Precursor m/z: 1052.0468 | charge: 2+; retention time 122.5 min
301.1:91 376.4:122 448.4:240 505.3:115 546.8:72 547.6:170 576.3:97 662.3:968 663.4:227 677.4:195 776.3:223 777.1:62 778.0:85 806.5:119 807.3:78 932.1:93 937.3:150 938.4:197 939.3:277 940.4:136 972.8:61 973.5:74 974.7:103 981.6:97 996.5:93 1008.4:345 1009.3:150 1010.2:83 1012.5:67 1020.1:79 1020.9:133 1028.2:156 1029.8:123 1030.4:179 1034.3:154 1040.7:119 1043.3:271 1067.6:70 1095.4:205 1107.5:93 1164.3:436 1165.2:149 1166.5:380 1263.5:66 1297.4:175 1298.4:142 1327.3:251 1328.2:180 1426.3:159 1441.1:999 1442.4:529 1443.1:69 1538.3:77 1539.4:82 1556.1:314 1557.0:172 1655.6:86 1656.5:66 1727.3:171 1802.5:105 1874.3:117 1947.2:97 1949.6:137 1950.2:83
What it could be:
1. [+229.1629]-AFVDNYGVAMETAEK[+229.1629]: 0.99
Modified residues: a TMT 6/10/11-plex tag on the N-terminus and a TMT 6/10/11-plex tag on K15
Precursor error: +1.5 ppm
Backbone bonds with an ion: 13 of 14
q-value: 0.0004
Neutral mass: 2102.079 Da
Order not shown by the fragments: V3-D4
Labelled peaks: 662.3 = b4, 1164.3 = y9, 1166.5 = b9, 1008.4 = y7, 939.3 = b6, 1043.3 = precursor-H2O^2, 663.4 = b4 13C, 776.3 = b5, 1095.4 = b8, 677.4 = y4, 1297.4 = b10, 1009.3 = y7 13C, 937.3 = y6, 1165.2 = y9 13C, 1298.4 = b10 13C, 940.4 = b6 13C, 376.4 = y1, 806.5 = y5, 505.3 = y2, 1802.5 = y14, 576.3 = y3, 996.5 = b7, 1107.5 = y8, 301.1 = b1, 1655.6 = y13, 807.3 = y5 13C, 1067.6 = a8, 1656.5 = y13 13C, 777.1 = b5 13C

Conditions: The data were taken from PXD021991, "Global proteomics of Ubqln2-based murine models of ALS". The study's record names Homo sapiens and Mus musculus. The sample: material: hippocampus; tmt channels: Ubqln2 knockout and wild type littermates mixed; method: TMT10-plex SPS-MS3, Orbitrap Fusion; fraction: 5. Proteolysis was carried out with trypsin. Precursors were fragmented using CID. Low-resolution MS/MS; allow 0.5 m/z on fragment masses.